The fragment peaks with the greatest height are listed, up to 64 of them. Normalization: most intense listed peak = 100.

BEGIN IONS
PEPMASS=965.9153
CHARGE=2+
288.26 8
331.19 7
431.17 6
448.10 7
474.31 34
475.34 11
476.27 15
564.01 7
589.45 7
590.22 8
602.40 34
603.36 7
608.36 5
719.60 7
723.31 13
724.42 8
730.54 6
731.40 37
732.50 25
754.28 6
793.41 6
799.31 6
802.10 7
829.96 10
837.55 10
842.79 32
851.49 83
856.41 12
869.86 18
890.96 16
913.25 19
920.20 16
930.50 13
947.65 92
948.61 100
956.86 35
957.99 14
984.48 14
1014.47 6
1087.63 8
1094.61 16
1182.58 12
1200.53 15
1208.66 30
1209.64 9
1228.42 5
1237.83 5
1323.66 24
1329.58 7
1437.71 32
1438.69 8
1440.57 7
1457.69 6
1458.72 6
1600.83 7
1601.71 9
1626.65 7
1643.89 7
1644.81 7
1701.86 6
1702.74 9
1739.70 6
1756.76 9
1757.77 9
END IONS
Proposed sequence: [Carbamidomethyl]-TATYNDNM[Oxidation]SEEQWLR (confidence 0.70) or something else (confidence 0.30)
Neutral mass: 1929.816 Da
Fragment ions:
mz,ion
288.26,y2+
331.19,b3+
474.31,y3+
475.34,y3+ M+1
476.27,b4-H2O+
590.22,b5-H2O+
602.40,y4+
603.36,y4+ M+1
608.36,b5+
719.60,y11++
723.31,b6+
724.42,b6+ M+1
731.40,y5+
837.55,b7+
851.49,y13++
930.50,y7-NH3+
947.65,y7+
956.86,precursor-H2O++
984.48,b8+
1094.61,y8+
1182.58,b10-H2O+
1200.53,b10+
1208.66,y9+
1209.64,y9+ M+1
1323.66,y10+
1329.58,b11+
1437.71,y11+
1438.69,y11+ M+1
1440.57,b12-NH3+
1457.69,b12+
1458.72,b12+ M+1
1600.83,y12+
1601.71,y12+ M+1
1626.65,b13-NH3+
1643.89,b13+
1644.81,b13+ M+1
1701.86,y13+
1739.70,b14-NH3+
1756.76,b14+
1757.77,b14+ M+1

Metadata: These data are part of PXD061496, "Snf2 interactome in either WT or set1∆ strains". Sample organism: Saccharomyces cerevisiae. Experimental condition: material: Snf2-GFP affinity purification; extract: GFP nanobody pull-down, in-gel trypsin digest. Proteins were digested with trypsin. MS/MS acquired on Orbitrap Fusion. Fragment masses are of low resolution, good to about 0.5 m/z.